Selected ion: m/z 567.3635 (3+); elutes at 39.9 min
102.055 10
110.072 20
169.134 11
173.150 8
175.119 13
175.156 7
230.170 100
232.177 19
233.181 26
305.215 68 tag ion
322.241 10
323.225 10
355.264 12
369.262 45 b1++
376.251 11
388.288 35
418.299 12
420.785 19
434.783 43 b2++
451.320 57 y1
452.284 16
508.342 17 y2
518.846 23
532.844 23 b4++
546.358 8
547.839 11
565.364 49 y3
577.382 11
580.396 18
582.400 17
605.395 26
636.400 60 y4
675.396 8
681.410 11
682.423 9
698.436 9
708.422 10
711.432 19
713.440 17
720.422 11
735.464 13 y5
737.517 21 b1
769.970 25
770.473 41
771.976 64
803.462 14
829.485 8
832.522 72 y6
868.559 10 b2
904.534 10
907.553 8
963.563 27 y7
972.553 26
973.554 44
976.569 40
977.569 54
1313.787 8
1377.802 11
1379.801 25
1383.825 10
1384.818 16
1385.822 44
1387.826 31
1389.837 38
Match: (+304.21)-K(+304.21)MPVAGGK(+304.21) [very strong, 99%]
Mods: a TMTpro tag on the N-terminus, a TMTpro tag on K1 and a TMTpro tag on K8; Precursor mass error: +3.0 ppm; Explained intensity: 32%; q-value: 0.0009; Taxon: Homo sapiens; Precursor neutral mass: 1699.069 Da; Residues the ladder does not order: none

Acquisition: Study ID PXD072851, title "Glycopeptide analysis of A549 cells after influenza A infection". Conditions of this sample: organism: Homo sapiens; influenza A virus; strain: A549; material: cells; fraction: F14. Cleavage enzyme: trypsin. Acquired with HCD fragmentation.